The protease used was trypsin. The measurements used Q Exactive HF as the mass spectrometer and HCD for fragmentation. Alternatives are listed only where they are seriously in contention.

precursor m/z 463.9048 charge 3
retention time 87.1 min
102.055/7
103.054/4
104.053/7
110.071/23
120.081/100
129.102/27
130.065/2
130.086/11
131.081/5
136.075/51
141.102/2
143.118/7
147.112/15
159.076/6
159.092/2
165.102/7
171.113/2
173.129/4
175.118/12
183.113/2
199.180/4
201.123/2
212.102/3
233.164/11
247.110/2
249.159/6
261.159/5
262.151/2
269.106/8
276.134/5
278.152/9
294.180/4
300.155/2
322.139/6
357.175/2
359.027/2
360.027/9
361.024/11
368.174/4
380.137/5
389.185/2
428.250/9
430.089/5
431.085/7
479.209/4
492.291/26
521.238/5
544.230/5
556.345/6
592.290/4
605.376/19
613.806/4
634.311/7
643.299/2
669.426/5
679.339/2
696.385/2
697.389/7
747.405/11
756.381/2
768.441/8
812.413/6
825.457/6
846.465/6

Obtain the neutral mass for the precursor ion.
That works out to 1388.693 Da: (m/z − 1.00728) × 3.

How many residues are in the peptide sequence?
11 residues in total.

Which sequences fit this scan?
FQMHVLLNEMK
Certainty: firm, 99%
Also possible: -

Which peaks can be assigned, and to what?
147.112  y1
278.152  y2
521.238  y4
634.311  y5
747.405  y6
846.465  y7
276.134  b2
544.230  b4
643.299  b5
756.381  b6
129.102  y1-H2O
130.086  y1-NH3
389.185  y3-H2O
357.175  int. LNE
368.174  int. MHV
102.055  imm. E
104.053  imm. M
110.071  imm. H
120.081  imm. F

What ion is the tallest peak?
Ion imm. F is the peak at m/z 120.081: the immonium ion of phenylalanine.

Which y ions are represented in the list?
y1, y2, y4, y5, y6 and y7.

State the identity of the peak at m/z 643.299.
What appears at m/z 643.299 is b5, namely the first 5 residues (FQMHV), charge 1+.